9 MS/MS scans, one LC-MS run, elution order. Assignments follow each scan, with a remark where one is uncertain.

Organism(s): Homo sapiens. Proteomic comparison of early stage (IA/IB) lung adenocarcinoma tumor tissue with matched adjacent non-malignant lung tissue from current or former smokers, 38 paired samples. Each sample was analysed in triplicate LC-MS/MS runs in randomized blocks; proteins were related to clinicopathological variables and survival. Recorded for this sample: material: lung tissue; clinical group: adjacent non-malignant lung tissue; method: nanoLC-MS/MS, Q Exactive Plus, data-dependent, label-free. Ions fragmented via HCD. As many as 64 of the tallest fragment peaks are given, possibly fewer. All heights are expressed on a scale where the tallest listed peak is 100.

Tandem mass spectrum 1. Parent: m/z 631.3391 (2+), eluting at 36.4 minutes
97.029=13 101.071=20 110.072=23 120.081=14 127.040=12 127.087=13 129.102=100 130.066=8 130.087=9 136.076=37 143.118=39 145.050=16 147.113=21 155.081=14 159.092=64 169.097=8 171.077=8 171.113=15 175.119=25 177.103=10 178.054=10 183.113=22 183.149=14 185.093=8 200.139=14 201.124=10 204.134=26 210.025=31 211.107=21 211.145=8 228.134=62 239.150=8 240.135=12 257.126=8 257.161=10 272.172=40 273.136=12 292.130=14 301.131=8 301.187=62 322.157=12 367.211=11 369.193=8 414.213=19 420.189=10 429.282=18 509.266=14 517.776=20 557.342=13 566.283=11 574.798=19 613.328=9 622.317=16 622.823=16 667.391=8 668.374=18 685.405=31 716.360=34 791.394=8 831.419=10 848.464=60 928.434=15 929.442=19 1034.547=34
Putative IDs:
  (carb)-LAWYQQKPGK (prob. 99%)
Residues whose order the peaks leave open: L1-A2
Peaks accounted for:
- 101.071: immonium Q
- 127.087: internal PG-CO
- 129.102: a1
- 130.087: y1-NH3
- 136.076: immonium Y
- 147.113: y1
- 155.081: internal PG
- 159.092: immonium W
- 200.139: a2
- 204.134: y2
- 228.134: b2
- 257.126: internal QQ
- 257.161: internal QK
- 292.130: internal YQ
- 301.187: y3
- 414.213: b3
- 420.189: internal YQQ
- 429.282: y4
- 509.266: y8-NH3 2+
- 517.776: y8 2+
- 557.342: y5
- 622.823: precursor-NH3 2+
- 668.374: y6-NH3
- 685.405: y6
- 848.464: y7
- 1034.547: y8

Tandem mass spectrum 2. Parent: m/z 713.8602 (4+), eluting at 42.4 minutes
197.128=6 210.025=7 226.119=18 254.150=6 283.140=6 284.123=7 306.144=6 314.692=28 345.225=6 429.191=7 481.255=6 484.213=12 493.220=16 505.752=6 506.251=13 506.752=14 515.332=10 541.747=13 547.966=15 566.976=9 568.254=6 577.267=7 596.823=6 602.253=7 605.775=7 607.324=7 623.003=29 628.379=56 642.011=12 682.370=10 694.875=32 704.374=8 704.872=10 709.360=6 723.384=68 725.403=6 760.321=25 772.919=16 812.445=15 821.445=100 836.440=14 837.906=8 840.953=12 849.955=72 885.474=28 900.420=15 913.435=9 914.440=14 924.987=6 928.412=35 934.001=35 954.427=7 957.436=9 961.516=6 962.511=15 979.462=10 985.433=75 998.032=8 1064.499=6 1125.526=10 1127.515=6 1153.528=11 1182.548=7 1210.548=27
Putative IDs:
  GDRGQTGEKGPAGPPGLLGPPGPRGLPGEM (prob. 60%)
Peaks accounted for:
- 226.119: internal GPA
- 283.140: internal GPAG
- 284.123: internal PGE
- 709.360: precursor-H2O 4+
- 772.919: y16 2+
- 812.445: y17-H2O 2+
- 821.445: y17 2+
- 840.953: y18-H2O 2+
- 849.955: y18 2+
- 885.474: y19 2+
- 924.987: y20-H2O 2+
- 934.001: y20 2+
- 962.511: y21 2+

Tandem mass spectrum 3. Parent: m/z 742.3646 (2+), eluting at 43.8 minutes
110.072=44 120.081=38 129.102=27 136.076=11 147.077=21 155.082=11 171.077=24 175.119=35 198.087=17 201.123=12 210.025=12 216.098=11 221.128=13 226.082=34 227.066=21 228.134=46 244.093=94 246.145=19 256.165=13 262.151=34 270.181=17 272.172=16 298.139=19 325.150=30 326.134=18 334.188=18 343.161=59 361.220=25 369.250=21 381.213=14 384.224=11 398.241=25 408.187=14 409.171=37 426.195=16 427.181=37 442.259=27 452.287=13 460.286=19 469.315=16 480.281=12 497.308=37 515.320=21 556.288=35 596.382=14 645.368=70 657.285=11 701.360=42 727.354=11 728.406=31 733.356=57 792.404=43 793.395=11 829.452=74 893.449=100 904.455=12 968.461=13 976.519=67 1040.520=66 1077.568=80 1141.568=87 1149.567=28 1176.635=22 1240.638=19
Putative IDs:
  QDVTFTM(ox)GQVVSR (prob. 99%)
Residues whose order the peaks leave open: Q1-D2, G8-Q9
Peaks accounted for:
- 120.081: immonium F
- 175.119: y1
- 201.123: internal VT
- 216.098: a2
- 226.082: b2-H2O
- 227.066: b2-NH3
- 228.134: internal QV
- 244.093: b2
- 262.151: y2
- 325.150: b3-H2O
- 326.134: b3-NH3
- 343.161: b3
- 361.220: y3
- 384.224: internal GQVV
- 426.195: b4-H2O
- 427.181: b4-NH3
- 460.286: y4
- 645.368: y6
- 728.406: y7-CH4SO
- 733.356: precursor-H2O 2+
- 792.404: y7
- 829.452: y8-CH4SO
- 893.449: y8
- 976.519: y9-CH4SO
- 1040.520: y9
- 1077.568: y10-CH4SO
- 1141.568: y10
- 1176.635: y11-CH4SO
- 1240.638: y11

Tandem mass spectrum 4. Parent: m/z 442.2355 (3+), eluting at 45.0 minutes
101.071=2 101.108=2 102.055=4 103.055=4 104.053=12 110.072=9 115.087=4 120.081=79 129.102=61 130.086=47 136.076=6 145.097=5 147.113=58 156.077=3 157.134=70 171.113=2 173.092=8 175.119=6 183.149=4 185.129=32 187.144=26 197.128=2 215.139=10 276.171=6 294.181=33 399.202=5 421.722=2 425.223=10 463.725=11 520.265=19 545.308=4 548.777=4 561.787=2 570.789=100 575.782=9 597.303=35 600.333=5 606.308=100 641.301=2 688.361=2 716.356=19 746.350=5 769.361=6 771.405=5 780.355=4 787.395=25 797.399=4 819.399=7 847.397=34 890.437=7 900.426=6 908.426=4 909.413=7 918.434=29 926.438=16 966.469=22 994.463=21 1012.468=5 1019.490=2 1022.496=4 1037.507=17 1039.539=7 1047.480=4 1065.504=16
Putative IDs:
  LATIERSEMFK (prob. 99%)
Residues whose order the peaks leave open: S7-E8
Peaks accounted for:
- 101.108: immonium K
- 102.055: immonium E
- 104.053: immonium M
- 120.081: immonium F
- 129.102: y1-H2O
- 130.086: y1-NH3
- 145.097: internal AT-CO
- 147.113: y1
- 157.134: a2
- 173.092: internal AT
- 185.129: b2
- 187.144: internal TI-CO
- 197.128: internal TI-H2O
- 215.139: internal TI
- 276.171: y2-H2O
- 294.181: y2
- 399.202: y6 2+
- 425.223: y3
- 463.725: y7 2+
- 520.265: y8 2+
- 561.787: y9-H2O 2+
- 570.789: y9 2+
- 597.303: y10-H2O 2+
- 606.308: y10 2+
- 641.301: y5
- 797.399: y6
- 908.426: y7-H2O
- 909.413: y7-NH3
- 926.438: y7
- 1022.496: y8-NH3

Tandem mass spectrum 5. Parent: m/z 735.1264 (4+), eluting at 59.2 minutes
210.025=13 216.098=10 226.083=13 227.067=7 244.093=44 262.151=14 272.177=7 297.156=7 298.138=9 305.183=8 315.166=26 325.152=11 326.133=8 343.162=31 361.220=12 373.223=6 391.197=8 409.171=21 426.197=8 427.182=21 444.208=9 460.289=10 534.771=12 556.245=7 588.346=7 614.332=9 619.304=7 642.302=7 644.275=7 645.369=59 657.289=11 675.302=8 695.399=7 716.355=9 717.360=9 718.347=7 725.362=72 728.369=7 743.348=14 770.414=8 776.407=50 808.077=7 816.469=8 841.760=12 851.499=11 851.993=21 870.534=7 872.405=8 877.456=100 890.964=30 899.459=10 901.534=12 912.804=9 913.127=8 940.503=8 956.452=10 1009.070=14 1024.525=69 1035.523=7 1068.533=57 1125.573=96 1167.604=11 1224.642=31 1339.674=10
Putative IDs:
  DAGVYLLYSQVLFQDVTFTMGQVVSR at M+1 (prob. 85%)
Residues whose order the peaks leave open: D1-G3, Y5-L6, L7-Q14, S25-R26
Peaks accounted for:
- 216.098: a3
- 226.083: b3-H2O
- 244.093: b3
- 262.151: y2
- 315.166: a4
- 325.152: b4-H2O
- 343.162: b4
- 361.220: y3
- 391.197: internal AGVY
- 444.208: internal QDVT
- 460.289: y4
- 588.346: y5
- 619.304: b6
- 645.369: y6
- 725.362: y13-H2O 2+
- 776.407: y7
- 877.456: y8
- 1024.525: y9
- 1125.573: y10
- 1224.642: y11
- 1339.674: y12

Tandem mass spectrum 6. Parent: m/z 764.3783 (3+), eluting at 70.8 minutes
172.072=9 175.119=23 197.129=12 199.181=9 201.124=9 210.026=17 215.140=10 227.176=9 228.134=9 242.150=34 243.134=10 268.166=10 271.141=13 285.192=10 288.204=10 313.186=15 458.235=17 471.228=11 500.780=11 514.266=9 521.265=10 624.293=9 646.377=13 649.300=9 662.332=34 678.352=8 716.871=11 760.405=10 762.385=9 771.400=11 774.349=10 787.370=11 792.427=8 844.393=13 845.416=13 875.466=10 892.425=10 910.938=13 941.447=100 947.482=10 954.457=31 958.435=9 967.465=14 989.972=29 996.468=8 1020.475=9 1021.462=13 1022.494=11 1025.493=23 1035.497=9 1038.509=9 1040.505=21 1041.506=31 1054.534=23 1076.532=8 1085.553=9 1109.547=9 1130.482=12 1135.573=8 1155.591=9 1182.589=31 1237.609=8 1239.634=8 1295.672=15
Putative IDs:
  AGLAASMAGEHIQLPGGSFGYTR (prob. 99%)
Residues whose order the peaks leave open: A1-L3, A8-E10, G17-T22
Peaks accounted for:
- 175.119: y1
- 242.150: b3
- 268.166: internal LPG
- 285.192: a4
- 313.186: b4
- 471.228: y9 2+
- 716.871: y13 2+
- 787.370: y7
- 844.393: y8
- 845.416: y16 2+
- 910.938: y17 2+
- 941.447: y9
- 954.457: y18 2+
- 989.972: y19 2+
- 996.468: b11
- 1025.493: y20 2+
- 1054.534: y10
- 1109.547: b12
- 1182.589: y11
- 1237.609: b13
- 1295.672: y12

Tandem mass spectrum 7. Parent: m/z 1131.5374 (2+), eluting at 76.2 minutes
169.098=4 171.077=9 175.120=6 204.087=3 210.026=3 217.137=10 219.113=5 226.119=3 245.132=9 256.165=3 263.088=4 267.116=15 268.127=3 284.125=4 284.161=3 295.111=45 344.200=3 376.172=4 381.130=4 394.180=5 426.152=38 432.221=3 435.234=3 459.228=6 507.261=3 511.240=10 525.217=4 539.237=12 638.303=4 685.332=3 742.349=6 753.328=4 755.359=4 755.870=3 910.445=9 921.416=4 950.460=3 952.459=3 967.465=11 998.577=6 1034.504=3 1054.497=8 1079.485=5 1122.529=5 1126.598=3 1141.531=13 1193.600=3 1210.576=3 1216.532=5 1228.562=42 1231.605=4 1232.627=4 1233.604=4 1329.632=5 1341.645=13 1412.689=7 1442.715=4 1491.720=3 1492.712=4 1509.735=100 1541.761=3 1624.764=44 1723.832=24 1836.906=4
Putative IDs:
  YMMIVDPAISSSGPAGSYRPY (prob. 99%)
Residues whose order the peaks leave open: Y1-M2, P14-A15, S17-Y18, R19-Y21
Peaks accounted for:
- 169.098: internal PA
- 217.137: internal MI-CO
- 226.119: internal GPA
- 245.132: internal MI
- 263.088: internal MM
- 267.116: a2
- 284.125: internal DPA
- 295.111: b2
- 344.200: internal MIV
- 376.172: internal MMI
- 426.152: b3
- 435.234: y3
- 459.228: internal MIVD
- 511.240: a4
- 539.237: b4
- 638.303: b5
- 685.332: y5
- 742.349: y6
- 753.328: b6
- 910.445: y8
- 921.416: b8
- 967.465: y9
- 1034.504: b9
- 1054.497: y10
- 1122.529: precursor-H2O 2+
- 1141.531: y11
- 1228.562: y12
- 1341.645: y13
- 1412.689: y14
- 1491.720: y15-H2O
- 1492.712: y15-NH3
- 1509.735: y15
- 1624.764: y16
- 1723.832: y17
- 1836.906: y18

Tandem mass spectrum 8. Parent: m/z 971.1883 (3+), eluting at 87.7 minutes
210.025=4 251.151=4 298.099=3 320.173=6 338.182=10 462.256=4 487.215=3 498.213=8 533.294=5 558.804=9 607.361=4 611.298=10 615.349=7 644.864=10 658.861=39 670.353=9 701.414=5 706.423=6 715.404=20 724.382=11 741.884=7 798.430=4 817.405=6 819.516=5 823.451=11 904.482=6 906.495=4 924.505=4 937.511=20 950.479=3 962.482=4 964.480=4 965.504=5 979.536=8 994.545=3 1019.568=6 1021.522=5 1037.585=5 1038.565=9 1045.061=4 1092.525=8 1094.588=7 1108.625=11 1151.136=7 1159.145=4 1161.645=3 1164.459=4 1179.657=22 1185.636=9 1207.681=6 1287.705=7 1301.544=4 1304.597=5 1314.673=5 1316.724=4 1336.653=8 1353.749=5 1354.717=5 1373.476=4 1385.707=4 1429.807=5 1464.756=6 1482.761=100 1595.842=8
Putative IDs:
  LSHC(cam)LLVTLAAHLPAEFTPAVHASLDK (prob. 99%)
Residues whose order the peaks leave open: L1-S2, P19-V21, S24-K27
Peaks accounted for:
- 251.151: internal HL
- 298.099: internal HC(cam)
- 320.173: b3-H2O
- 338.182: b3
- 462.256: y4
- 498.213: b4
- 533.294: y5
- 611.298: b5
- 658.861: b12 2+
- 670.353: y6
- 715.404: b13 2+
- 724.382: b6
- 741.884: y14 2+
- 798.430: y15 2+
- 823.451: b7
- 904.482: y25 3+
- 906.495: b8-H2O
- 924.505: b8
- 937.511: y9
- 1019.568: b9-H2O
- 1037.585: b9
- 1038.565: y10
- 1045.061: y20 2+
- 1094.588: y21 2+
- 1108.625: b10
- 1151.136: y22 2+
- 1161.645: b11-H2O
- 1179.657: b11
- 1185.636: y11
- 1207.681: y23 2+
- 1287.705: y24 2+
- 1314.673: y12
- 1316.724: b12
- 1385.707: y13
- 1429.807: b13
- 1464.756: y14-H2O
- 1482.761: y14
- 1595.842: y15

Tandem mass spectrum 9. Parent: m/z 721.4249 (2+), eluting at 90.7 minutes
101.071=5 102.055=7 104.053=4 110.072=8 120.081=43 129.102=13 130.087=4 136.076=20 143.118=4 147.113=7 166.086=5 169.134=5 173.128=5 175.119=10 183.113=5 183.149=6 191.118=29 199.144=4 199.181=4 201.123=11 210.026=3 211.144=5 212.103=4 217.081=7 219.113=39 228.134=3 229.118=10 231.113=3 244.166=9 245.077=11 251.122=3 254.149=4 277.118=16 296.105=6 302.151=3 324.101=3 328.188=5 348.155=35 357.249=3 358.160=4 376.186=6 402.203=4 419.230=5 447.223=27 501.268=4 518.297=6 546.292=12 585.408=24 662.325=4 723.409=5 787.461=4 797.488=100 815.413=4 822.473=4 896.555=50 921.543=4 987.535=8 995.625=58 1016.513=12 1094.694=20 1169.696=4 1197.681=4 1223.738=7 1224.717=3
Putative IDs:
  AFEVVVPDLALIR (prob. 99%)
Residues whose order the peaks leave open: A1-F2, P7-D8, L9-I12
Peaks accounted for:
- 102.055: immonium E
- 120.081: immonium F
- 175.119: y1
- 191.118: a2
- 199.144: internal VV
- 201.123: internal EV-CO
- 219.113: b2
- 229.118: internal EV
- 277.118: internal FE
- 328.188: internal EVV
- 348.155: b3
- 376.186: internal FEV
- 419.230: a4
- 447.223: b4
- 518.297: a5
- 546.292: b5
- 585.408: y5
- 797.488: y7
- 896.555: y8
- 995.625: y9
- 1094.694: y10
- 1223.738: y11